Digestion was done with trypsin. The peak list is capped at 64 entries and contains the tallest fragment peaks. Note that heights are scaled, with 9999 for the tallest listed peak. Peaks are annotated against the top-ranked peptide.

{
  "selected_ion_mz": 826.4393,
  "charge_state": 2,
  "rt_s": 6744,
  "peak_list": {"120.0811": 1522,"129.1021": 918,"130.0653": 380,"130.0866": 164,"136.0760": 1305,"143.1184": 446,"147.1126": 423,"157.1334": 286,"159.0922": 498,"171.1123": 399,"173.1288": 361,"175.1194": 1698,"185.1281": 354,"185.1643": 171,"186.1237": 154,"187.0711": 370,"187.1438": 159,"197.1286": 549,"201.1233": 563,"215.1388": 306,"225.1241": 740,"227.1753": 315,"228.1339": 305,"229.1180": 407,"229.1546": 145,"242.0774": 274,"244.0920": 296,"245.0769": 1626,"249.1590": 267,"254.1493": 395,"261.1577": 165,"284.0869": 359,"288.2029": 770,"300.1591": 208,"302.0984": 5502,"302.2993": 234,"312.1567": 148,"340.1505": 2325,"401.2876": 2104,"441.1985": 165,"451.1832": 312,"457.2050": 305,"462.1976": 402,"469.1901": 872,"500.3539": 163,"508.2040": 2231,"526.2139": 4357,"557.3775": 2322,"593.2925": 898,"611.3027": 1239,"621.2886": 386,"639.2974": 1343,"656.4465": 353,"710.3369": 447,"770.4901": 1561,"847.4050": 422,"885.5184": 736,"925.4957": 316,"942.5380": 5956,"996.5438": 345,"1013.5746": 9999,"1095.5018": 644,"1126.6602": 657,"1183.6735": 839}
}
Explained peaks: {"175.12": "y1 +R", "288.20": "y2 +L", "401.29": "y3 +L", "500.35": "y4 +V", "557.38": "y5 +G", "656.45": "y6 +V", "770.49": "y7 +N", "885.52": "y8 +D", "942.54": "y9 +G", "1013.57": "y10 +A", "1126.66": "y11 +I", "1183.67": "y12 +G", "225.12": "b2 +[Gln->pyro-Glu]-QL", "340.15": "b3 +D", "469.19": "b4 +E", "526.21": "b5 +G", "639.30": "b6 +I", "710.34": "b7 +A", "1095.50": "b11", "996.54": "y10-NH3", "451.18": "b4-H2O", "508.20": "b5-H2O", "621.29": "b6-H2O", "197.13": "a2", "312.16": "a3", "441.20": "a4", "611.30": "a6", "143.12": "internal GI-CO", "157.13": "internal IA-CO", "171.11": "internal GI", "185.13": "internal IA", "187.07": "internal EG", "201.12": "internal LD-CO", "227.18": "internal LL", "229.12": "internal LD", "244.09": "internal AGD", "245.08": "internal DE", "284.09": "internal DEG-H2O", "302.10": "internal DEG"}
Sequence: [Gln->pyro-Glu]-QLDEGIAGDNVGVLLR [near certain, 99%]
Mods: cyclisation to pyroglutamate on the N-terminus; Chemical formula: C71H118N20O25; Calculated mass: 1650.8577 Da; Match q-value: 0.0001; Neutral mass: 1650.864 Da